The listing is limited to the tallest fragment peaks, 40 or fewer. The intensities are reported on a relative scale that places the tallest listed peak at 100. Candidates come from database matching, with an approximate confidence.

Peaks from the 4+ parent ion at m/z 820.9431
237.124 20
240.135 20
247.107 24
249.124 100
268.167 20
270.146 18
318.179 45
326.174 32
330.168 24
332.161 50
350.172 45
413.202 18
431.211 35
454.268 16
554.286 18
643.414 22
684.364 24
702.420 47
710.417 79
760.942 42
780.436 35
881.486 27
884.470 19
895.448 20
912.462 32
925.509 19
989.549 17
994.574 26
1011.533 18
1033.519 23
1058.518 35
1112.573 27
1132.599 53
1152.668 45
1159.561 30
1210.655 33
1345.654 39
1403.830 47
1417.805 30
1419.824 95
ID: no peptide assigned
Observed mass: 3279.743 Da

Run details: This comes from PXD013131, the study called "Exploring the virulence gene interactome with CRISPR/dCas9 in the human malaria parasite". The origin of the sample is Plasmodium falciparum 3D7. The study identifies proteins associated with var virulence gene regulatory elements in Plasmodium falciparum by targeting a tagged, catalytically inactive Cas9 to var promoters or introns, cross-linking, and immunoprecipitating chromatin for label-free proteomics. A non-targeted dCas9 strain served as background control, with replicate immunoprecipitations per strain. The sample: strain: 3D7. The digesting enzyme was trypsin. The peptide ions were fragmented by HCD; the mass spectrometer was Q Exactive HF-X.